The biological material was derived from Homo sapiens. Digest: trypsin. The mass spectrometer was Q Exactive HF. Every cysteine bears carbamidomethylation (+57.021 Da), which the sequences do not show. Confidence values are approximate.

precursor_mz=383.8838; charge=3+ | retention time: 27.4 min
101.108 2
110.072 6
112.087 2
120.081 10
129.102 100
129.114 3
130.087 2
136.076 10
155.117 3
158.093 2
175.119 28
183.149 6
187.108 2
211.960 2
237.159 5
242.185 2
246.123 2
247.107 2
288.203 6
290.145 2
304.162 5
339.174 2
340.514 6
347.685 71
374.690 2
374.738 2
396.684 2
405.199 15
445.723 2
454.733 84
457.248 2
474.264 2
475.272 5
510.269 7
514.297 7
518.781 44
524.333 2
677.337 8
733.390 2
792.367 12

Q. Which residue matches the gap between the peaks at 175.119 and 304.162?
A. The difference is 129.043, which corresponds to glutamate (E), residue mass 129.043.

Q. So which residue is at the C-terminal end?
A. Arginine [R].

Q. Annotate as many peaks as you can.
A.
175.119  y1
304.162  y2
347.685  y5^2+
405.199  y6^2+
454.733  y7^2+
518.781  y8^2+
242.185  b2
158.093  y1-NH3
677.337  y5-NH3
339.174  y5-NH3^2+
792.367  y6-NH3
396.684  y6-NH3^2+
445.723  y7-H2O^2+
510.269  y8-NH3^2+
101.108  imm K
112.087  imm R-NH3
120.081  imm F
129.114  imm R

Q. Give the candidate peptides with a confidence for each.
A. {"LKVDSFRER": "very high, 99%"}